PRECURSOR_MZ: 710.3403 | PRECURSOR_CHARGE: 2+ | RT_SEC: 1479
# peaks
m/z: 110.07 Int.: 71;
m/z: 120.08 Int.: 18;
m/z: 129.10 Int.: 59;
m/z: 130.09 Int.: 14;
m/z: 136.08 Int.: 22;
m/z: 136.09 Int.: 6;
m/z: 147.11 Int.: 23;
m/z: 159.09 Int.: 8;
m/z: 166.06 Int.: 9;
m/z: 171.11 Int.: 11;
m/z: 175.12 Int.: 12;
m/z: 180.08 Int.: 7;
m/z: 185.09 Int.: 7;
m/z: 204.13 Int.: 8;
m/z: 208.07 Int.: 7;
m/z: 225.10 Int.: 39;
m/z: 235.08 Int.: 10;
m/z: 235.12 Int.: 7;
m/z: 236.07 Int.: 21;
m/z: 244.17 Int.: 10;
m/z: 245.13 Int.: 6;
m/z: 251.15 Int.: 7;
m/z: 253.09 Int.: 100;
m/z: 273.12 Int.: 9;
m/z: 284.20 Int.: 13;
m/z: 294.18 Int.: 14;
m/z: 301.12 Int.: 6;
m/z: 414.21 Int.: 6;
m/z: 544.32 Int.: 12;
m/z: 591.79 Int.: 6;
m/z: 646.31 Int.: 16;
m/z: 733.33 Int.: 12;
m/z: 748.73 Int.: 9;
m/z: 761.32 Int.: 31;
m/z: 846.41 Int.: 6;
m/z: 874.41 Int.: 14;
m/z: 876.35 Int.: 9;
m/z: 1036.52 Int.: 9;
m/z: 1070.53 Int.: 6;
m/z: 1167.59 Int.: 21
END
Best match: DHPSFEYHIFK (99%)
Modifications: none
Elemental formula: C68H90N16O18
Calculated mass: 1418.6619 Da
Explained intensity: 69%
Cleavages seen: 5 of 10
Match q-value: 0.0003
Protein: Elongation factor 1-gamma, putative (PF3D7_1338300, A0A5K1K967)
Organism: Plasmodium falciparum
Precursor neutral mass: 1418.666 Da
Order not shown by the fragments: D1-H2, S4-Y7, H8-I9
What each peak is: {"147.11": "y1", "294.18": "y2", "544.32": "y4", "1070.53": "y8", "1167.59": "y9", "253.09": "b2", "876.35": "b7", "129.10": "y1-H2O", "130.09": "y1-NH3", "235.08": "b2-H2O", "225.10": "a2", "185.09": "internal PS", "235.12": "internal HP", "251.15": "internal HI", "761.32": "internal PSFEYH", "110.07": "H immonium", "120.08": "F immonium", "136.08": "Y immonium"}

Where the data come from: The sample under study is from Plasmodium falciparum 3D7. The sample was digested using trypsin. Tandem mass spectra were obtained on Q Exactive HF by means of HCD fragmentation.